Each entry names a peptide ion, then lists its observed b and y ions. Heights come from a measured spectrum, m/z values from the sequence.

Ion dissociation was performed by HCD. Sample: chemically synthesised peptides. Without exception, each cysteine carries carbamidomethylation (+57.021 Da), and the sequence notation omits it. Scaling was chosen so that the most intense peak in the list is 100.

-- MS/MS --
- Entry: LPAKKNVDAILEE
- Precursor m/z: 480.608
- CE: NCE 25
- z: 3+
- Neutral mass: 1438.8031
148.060 100 (y1)
211.144 5 (b2)
277.103 8 (y2)
282.181 2 (b3)
390.187 1 (y3)
433.758 1 (b8^2)
469.277 24 (b9^2)
525.819 77 (b10^2)
582.361 52 (b11^2)
646.882 30 (b12^2)
751.482 1 (b7)
937.547 3 (b9)
1050.631 4 (b10)

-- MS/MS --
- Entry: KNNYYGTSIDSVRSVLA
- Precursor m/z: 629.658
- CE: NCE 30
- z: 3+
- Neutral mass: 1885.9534
203.139 53 (y2)
357.188 3 (b3)
421.196 4 (b7^2)
520.251 16 (b4)
521.254 10 (b9^2)
545.341 13 (y5)
644.409 15 (y6)
683.315 20 (b5)
731.441 35 (y7)
740.336 15 (b6)
749.868 12 (b13^2)
793.384 33 (b14^2)
841.384 16 (b7)
842.918 86 (b15^2)
846.468 100 (y8)
899.460 23 (b16^2)
928.416 25 (b8)
959.552 12 (y9)
1041.500 6 (b9)
1046.584 6 (y10)

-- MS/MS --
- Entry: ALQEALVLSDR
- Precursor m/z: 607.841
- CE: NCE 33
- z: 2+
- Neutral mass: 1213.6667
175.119 27 (y1)
185.128 32 (b2)
290.146 7 (y2)
295.169 1 (y5^2)
313.187 22 (b3)
377.178 35 (y3)
442.230 17 (b4)
490.262 80 (y4)
513.267 12 (b5)
515.780 3 (y9^2)
589.330 87 (y5)
626.351 7 (b6)
702.414 81 (y6)
725.419 2 (b7)
773.452 90 (y7)
902.494 100 (y8)
1030.553 49 (y9)

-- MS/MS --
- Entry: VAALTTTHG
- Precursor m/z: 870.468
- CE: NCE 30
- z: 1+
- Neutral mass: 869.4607
171.113 12 (b2)
213.098 100 (y2)
242.150 38 (b3)
314.146 67 (y3)
355.234 10 (b4)
415.194 50 (y4)
456.282 16 (b5)
516.241 40 (y5)
629.325 21 (y6)
700.362 18 (y7)
771.400 25 (y8)
795.436 22 (b8)

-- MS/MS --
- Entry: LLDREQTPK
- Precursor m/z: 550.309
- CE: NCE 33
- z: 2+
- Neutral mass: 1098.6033
147.113 13 (y1)
227.175 4 (b2)
244.166 100 (y2)
345.213 9 (y3)
379.711 13 (y6^2)
493.767 9 (y8^2)
627.346 9 (b5)
755.405 17 (b6)
856.452 70 (b7)
873.442 13 (y7)

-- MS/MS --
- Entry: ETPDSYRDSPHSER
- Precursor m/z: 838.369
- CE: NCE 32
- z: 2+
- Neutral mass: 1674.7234
175.119 28 (y1)
391.194 6 (y3)
528.253 3 (y4)
617.284 100 (y10^2)
625.305 12 (y5)
674.797 4 (y11^2)
712.337 50 (y6)
723.324 19 (y12^2)
773.848 52 (y13^2)
827.364 9 (y7)
849.374 6 (b7)
964.401 34 (b8)
1051.433 4 (b9)
1285.544 3 (b11)
1501.619 11 (b13)

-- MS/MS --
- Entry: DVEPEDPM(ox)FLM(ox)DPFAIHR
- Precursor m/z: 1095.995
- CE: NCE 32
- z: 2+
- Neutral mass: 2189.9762
175.119 17 (y1)
215.103 19 (b2)
312.178 29 (y2)
344.145 6 (b3)
425.262 15 (y3)
496.299 9 (y4)
631.821 1 (y10^2)
643.367 2 (y5)
685.268 2 (b6)
740.420 100 (y6)
753.865 28 (y12^2)
811.379 4 (y13^2)
855.447 13 (y7)
924.426 15 (y15^2)
1002.483 15 (y8)
1115.567 11 (y9)
1189.508 1 (b10)
1262.635 10 (y10)
1409.670 2 (y11)
1506.723 8 (y12)
1621.750 2 (y13)
1847.845 2 (y15)

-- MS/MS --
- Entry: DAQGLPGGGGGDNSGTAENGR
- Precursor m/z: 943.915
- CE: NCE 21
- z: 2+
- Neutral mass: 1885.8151
232.140 2 (y2)
315.130 3 (b3)
346.183 4 (y3)
372.151 18 (b4)
475.226 3 (y4)
485.235 55 (b5)
546.263 3 (y5)
582.288 2 (b6)
639.310 1 (b7)
696.331 2 (b8)
701.801 100 (y16^2)
704.332 3 (y7)
753.353 2 (b9)
758.343 6 (y17^2)
786.854 12 (y18^2)
791.364 2 (y8)
850.883 10 (y19^2)
886.401 2 (y20^2)
905.407 2 (y9)
1077.456 1 (y11)
1096.465 1 (b13)
1134.477 3 (y12)
1183.497 1 (b14)
1191.499 3 (y13)
1248.520 3 (y14)
1305.541 3 (y15)
1341.567 1 (b16)
1402.594 100 (y16)
1412.604 1 (b17)
1541.646 2 (b18)
1572.700 2 (y18)

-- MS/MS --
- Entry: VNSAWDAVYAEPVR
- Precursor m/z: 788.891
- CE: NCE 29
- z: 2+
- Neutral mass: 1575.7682
175.119 10 (y1)
214.119 44 (b2)
301.151 34 (b3)
371.240 51 (y3)
372.188 16 (b4)
500.283 26 (y4)
558.267 10 (b5)
571.320 37 (y5)
603.301 2 (y10^2)
673.294 6 (b6)
734.383 100 (y6)
744.331 9 (b7)
833.452 49 (y7)
843.400 4 (b8)
904.489 58 (y8)
1006.463 1 (b9)
1019.516 96 (y9)
1205.595 83 (y10)
1276.632 21 (y11)
1363.664 31 (y12)
1477.707 3 (y13)

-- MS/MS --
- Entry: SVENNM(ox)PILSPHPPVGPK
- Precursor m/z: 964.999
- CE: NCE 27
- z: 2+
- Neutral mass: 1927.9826
301.187 16 (y3)
400.255 3 (y4)
430.193 3 (b4)
544.236 6 (b5)
594.361 81 (y6)
619.866 4 (y12^2)
691.272 38 (b6)
693.384 10 (y13^2)
731.420 6 (y7)
750.406 6 (y14^2)
807.427 29 (y15^2)
828.473 43 (y8)
871.948 19 (y16^2)
901.408 17 (b8)
915.505 70 (y9)
1014.492 12 (b9)
1028.589 28 (y10)
1101.525 3 (b10)
1141.673 4 (y11)
1238.726 100 (y12)
1335.636 23 (b12)
1385.761 4 (y13)

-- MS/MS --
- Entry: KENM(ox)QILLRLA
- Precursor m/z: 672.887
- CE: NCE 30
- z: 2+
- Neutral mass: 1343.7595
203.139 12 (y2)
258.145 20 (b2)
359.240 73 (y3)
372.188 30 (b3)
380.687 1 (b6^2)
437.229 3 (b7^2)
472.324 58 (y4)
487.297 4 (y8^2)
493.771 1 (b8^2)
519.223 7 (b4)
544.318 5 (y9^2)
571.821 65 (b9^2)
585.408 100 (y5)
608.840 3 (y10^2)
628.363 36 (b10^2)
647.282 7 (b5)
698.492 59 (y6)
760.366 16 (b6)
826.551 51 (y7)
873.450 14 (b7)
973.586 14 (y8)
986.534 8 (b8)
1087.629 41 (y9)
1216.672 30 (y10)

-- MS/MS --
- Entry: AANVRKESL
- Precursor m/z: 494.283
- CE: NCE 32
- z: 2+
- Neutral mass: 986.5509
132.102 20 (y1)
143.081 45 (b2)
219.134 41 (y2)
257.124 21 (b3)
356.193 4 (b4)
385.219 40 (b7^2)
423.246 44 (y7^2)
428.735 39 (b8^2)
458.764 73 (y8^2)
476.271 10 (y4)
512.294 11 (b5)
632.373 31 (y5)
640.389 29 (b6)
731.441 35 (y6)
769.432 36 (b7)
845.484 100 (y7)
856.464 13 (b8)
916.521 16 (y8)

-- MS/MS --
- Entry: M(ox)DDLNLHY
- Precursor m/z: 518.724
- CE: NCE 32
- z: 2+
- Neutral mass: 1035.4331
182.081 17 (y1)
263.070 26 (b2)
319.140 100 (y2)
378.097 29 (b3)
428.187 3 (b7^2)
432.224 24 (y3)
491.181 4 (b4)
546.267 37 (y4)
605.224 7 (b5)
659.351 32 (y5)
718.308 15 (b6)
774.378 38 (y6)
855.367 3 (b7)
889.405 29 (y7)